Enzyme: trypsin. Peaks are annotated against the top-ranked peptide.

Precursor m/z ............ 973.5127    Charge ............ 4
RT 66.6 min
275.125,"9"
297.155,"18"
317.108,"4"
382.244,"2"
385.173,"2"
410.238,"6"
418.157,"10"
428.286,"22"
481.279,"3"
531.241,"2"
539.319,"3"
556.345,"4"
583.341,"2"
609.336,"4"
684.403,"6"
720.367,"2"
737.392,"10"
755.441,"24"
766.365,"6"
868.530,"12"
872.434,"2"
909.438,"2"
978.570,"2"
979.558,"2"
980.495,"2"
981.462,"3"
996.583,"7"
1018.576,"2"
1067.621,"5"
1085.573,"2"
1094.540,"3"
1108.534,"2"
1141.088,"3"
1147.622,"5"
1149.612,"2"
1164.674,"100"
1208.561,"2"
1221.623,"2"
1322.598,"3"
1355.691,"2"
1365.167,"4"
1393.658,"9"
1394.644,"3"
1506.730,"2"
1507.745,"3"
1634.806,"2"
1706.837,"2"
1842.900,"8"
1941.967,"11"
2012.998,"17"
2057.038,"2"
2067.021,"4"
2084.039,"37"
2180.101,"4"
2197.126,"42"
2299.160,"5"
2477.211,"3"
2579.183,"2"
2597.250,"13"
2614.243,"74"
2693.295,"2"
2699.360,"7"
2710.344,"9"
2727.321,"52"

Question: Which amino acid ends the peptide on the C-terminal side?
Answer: K, lysine.

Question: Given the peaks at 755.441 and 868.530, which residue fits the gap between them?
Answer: Gap 113.089: leucine or isoleucine (L/I), residue mass 113.084.

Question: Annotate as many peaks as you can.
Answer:
y11 1164.674
b20 2197.126
b19 2084.039
y7 755.441
y4 428.286
int(PAQ) 297.155
b18 2012.998
b24-NH3 2597.250
y8 868.530
b17 1941.967
int(TSND) 418.157
b12 1393.658
b25-NH3 2710.344
b2 275.125
b16 1842.900
y9 996.583
y6 684.403
int(IPAQ) 410.238
b6 766.365
y10 1067.621
int(PAQIAQ) 609.336
b20-NH3 2180.101
b19-NH3 2067.021
int(SND) 317.108
y5 556.345
int(PAQIA) 481.279
y5-NH3 539.319
b8 981.462
b21-NH3++ 1141.088
b9 1094.540
b13 isotope 1507.745
b14 1634.806
b13 1506.730
y9-NH3 979.558
b3-H2O 385.173

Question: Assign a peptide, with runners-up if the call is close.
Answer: HHQTYVTNLNNALQAHVAAITSNDIPAQIAQQPAIK
Reliability: 99%
Alternatives: n/a

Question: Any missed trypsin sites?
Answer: None.

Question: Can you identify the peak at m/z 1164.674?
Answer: Assignment for m/z 1164.674: y11, i.e. the last 11 residues (PAQIAQQPAIK), charge 1+.

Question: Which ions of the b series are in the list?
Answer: b2, b6, b8, b9, b12, b13, b14, b16, b17, b18, b19 and b20.

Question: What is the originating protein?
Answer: Superoxide dismutase (SMACR_03915, A0A8S9A464), residues 62 to 97.